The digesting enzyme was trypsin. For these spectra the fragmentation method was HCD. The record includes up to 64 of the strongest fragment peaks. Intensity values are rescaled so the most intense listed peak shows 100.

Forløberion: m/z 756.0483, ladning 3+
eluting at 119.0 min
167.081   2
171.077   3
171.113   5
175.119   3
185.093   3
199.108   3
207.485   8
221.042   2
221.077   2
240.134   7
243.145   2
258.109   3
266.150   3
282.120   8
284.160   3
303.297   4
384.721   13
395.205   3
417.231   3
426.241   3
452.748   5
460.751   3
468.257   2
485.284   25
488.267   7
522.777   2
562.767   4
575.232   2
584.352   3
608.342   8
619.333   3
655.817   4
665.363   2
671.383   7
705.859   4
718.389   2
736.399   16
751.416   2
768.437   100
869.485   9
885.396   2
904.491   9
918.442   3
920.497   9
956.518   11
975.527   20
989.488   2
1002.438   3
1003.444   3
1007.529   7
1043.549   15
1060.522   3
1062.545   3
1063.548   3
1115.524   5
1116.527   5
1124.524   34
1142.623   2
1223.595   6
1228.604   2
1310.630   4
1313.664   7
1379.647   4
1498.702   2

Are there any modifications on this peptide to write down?
Yes, the following: cyclisation to pyroglutamate on the N-terminus and methylthio (MMTS) blocking on C12.

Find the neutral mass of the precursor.
2265.123 Da, where the mass equals 3 times (m/z − 1.00728).

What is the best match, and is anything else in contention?
[-17.0265]-QKPTGIGAPAAC[+45.9877]VSSTPSVPAAAR 99%

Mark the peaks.
167.081: internal-PS-H2O, 171.113: internal-GI, 175.119: y1, 185.093: internal-PS, 199.108: internal-PT, 221.042: internal-AC[+45.9877], 240.134: b2, 243.145: y5++, 266.150: internal-PSV-H2O, 284.160: internal-PSV, 384.721: y8++, 417.231: b9++, 426.241: y9-H2O++, 452.748: b10++, 468.257: y5-NH3, 485.284: y5, 488.267: b11++, 562.767: b12++, 575.232: internal-PAAC[+45.9877]VS, 584.352: y6, 608.342: b6, 655.817: b14++, 665.363: b7, 671.383: y7, 718.389: b8-H2O, 736.399: b8, 751.416: y8-NH3, 768.437: y8, 869.485: y9, 904.491: b10, 956.518: y10, 975.527: b11, 1043.549: y11, 1124.524: b12, 1142.623: y12, 1223.595: b13, 1310.630: b14, 1379.647: b15-H2O, 1498.702: b16

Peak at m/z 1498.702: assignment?
m/z 1498.702 is identified as b16, representing the first 16 residues (QKPTGIGAPAACVSST), charge 1+.

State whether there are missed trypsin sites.
None were missed.

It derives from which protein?
Symplekin (Sympk, Q80X82), residues 1173 to 1196.